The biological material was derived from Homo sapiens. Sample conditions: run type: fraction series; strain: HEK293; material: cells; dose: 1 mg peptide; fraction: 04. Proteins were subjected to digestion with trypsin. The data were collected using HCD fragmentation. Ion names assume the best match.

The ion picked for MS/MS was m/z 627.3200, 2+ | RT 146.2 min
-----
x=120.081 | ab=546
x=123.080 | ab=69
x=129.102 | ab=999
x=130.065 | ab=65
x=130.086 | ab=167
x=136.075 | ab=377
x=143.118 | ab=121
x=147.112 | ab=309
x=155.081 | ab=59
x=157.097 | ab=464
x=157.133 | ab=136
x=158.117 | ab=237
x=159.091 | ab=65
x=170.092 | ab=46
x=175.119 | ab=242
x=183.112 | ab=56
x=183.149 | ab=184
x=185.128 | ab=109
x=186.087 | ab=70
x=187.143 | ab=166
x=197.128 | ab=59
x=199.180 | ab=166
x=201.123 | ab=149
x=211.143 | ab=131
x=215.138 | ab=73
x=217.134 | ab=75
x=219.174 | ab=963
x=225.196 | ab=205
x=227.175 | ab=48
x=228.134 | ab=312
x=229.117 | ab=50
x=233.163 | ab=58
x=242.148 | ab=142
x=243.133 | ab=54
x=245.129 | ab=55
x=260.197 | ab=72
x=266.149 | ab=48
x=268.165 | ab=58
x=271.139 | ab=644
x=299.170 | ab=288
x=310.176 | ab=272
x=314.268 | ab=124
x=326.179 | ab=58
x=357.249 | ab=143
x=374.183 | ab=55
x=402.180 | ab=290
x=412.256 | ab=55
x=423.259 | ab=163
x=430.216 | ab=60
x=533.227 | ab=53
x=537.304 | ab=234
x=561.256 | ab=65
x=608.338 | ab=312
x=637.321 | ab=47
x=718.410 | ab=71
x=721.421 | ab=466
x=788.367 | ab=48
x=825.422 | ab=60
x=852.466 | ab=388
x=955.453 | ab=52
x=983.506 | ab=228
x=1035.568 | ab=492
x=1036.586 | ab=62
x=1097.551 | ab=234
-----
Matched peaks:
y1 +K: 147.112
y2 +Y: 310.176
y3 +L: 423.259
y4 +N: 537.304
y5 +A: 608.338
y6 +L: 721.421
y7 +M: 852.466
y8 +M: 983.506
y9 +N: 1097.551
b1 +[+43.0058]-I: 157.097
b2 +N: 271.139
b3 +M: 402.180
b4 +M: 533.227
y1-NH3: 130.086
a1: 129.102
a3: 374.183
int(LA-CO): 157.133
int(LA): 185.128
int(AN): 186.087
int(NL): 228.134
int(ML): 245.129
int(LAN): 299.170
int(LANL): 412.256
imm(Y): 136.075
Assignment: [+43.0058]-INMMLANLYK 99%
Modifications: carbamylation on the N-terminus; Formula: C55H92N14O15S2; Matched intensity: 55%; Source protein: Anaphase-promoting complex subunit 7 (ANAPC7, Q9UJX3); Location: 137-146; Protein's organism: Homo sapiens